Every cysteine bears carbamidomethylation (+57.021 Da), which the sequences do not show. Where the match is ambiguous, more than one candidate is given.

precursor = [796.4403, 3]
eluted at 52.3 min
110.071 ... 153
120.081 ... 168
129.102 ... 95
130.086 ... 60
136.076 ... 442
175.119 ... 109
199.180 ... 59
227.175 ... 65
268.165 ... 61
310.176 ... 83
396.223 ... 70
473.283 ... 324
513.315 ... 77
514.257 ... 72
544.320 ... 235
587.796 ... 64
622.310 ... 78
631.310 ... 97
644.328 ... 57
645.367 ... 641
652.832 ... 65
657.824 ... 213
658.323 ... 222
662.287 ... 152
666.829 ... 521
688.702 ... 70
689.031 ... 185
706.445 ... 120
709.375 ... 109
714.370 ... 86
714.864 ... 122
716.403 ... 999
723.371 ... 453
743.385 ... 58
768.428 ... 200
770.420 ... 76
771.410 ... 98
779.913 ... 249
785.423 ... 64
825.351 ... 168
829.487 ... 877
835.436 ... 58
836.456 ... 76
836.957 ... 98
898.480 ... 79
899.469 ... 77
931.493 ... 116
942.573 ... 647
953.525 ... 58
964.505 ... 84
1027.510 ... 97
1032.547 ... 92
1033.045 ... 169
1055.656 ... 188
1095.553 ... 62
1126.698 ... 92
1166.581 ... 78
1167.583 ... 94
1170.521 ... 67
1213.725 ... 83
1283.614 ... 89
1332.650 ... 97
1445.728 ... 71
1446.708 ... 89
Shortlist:
1. RKLDEQQEFSAIILATAGLQR (99%)
Modified residues: none; Formula: C104H175N31O33; Calculated mass: 2386.2969 Da; Precursor error: +0.9 ppm; Protein's organism: Homo sapiens
Labelled peaks:
716.403,y7
829.487,y8
942.573,y9
645.367,y6
666.829,b11++
723.371,b12++
473.283,y4
779.913,b13++
544.320,y5
658.323,b11-NH3++
657.824,b11-H2O++
1055.656,y10
120.081,imm. F
714.864,b12-NH3++
175.119,y1
836.957,b14++ iso1
1027.510,b8
631.310,b10++
1332.650,b11
1126.698,y11
714.370,b12-H2O++
1213.725,y12
898.480,b7
622.310,b10-H2O++
513.315,b4
770.420,b6
836.456,b14++
514.257,b8++
1445.728,b12
227.175,internal-II
587.796,b9++
199.180,internal-II-CO

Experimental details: Organism: Homo sapiens. Fragmentation | HCD.